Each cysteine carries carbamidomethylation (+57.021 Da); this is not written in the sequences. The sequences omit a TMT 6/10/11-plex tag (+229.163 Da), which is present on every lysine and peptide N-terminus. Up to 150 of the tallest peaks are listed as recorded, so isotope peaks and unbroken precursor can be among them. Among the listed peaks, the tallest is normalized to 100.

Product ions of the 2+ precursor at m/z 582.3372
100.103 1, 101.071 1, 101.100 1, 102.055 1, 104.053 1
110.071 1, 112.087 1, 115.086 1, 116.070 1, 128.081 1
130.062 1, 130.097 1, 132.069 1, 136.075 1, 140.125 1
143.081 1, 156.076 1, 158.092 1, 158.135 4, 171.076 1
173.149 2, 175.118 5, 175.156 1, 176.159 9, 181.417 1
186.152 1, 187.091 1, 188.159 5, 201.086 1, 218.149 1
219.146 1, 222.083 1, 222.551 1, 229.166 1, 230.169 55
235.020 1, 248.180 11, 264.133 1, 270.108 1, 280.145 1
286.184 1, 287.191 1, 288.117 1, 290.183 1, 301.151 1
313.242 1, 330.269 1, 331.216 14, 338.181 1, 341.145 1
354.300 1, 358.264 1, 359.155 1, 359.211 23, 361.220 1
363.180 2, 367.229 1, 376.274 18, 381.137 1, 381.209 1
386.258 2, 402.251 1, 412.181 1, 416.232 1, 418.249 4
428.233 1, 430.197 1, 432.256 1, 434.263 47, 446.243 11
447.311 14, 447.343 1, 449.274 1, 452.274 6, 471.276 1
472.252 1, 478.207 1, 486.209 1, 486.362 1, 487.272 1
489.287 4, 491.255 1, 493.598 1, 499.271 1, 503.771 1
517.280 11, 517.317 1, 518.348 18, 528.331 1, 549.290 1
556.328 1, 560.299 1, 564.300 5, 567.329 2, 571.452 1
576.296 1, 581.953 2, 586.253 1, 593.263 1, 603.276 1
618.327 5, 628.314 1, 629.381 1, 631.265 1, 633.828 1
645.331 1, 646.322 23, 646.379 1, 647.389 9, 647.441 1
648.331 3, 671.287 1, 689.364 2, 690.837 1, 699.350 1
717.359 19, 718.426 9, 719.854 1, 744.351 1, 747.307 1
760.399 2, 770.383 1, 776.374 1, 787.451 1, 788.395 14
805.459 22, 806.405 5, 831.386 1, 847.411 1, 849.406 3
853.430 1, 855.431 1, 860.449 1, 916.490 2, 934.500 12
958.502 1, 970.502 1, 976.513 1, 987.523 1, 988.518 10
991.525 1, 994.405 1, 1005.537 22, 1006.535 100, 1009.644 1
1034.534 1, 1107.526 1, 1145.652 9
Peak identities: 102.06 [Imm-E], 230.17 [whole tag], 270.11 [int. SAE-18], 288.12 [int. SAE], 331.22 [a1], 358.26 [y1-18], 359.16 [int. SAEA], 359.21 [b1], 376.27 [y1], 418.25 [a2], 428.23 [b2-18], 446.24 [b2], 447.31 [y2], 489.29 [a3], 499.27 [b3-18], 517.28 [b3], 518.35 [y3], 618.33 [a4], 628.31 [b4-18], 629.38 [y4-18], 646.32 [b4], 647.39 [y4], 689.36 [a5], 699.35 [b5-18], 717.36 [b5], 718.43 [y5], 760.40 [a6], 770.38 [b6-18], 787.45 [y6-18], 788.40 [b6], 805.46 [y6]
Best candidate: ESAEAAK
Assignment confidence: very strong
Formula: C44[13C]8H88N10[15N]2O17; Theoretical neutral mass: 1162.6599 Da; Mass error: -0.1 ppm; Precursor neutral mass: 1162.660 Da

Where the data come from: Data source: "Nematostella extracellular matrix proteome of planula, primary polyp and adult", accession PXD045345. This sample is of Nematostella vectensis origin. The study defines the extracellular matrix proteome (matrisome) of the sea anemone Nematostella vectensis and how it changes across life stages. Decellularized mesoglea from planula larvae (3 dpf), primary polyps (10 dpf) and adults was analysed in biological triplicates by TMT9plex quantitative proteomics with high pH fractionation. Sample details: material: decellularized mesoglea (extracellular matrix). Enzyme: trypsin. Which instrument? Q Exactive.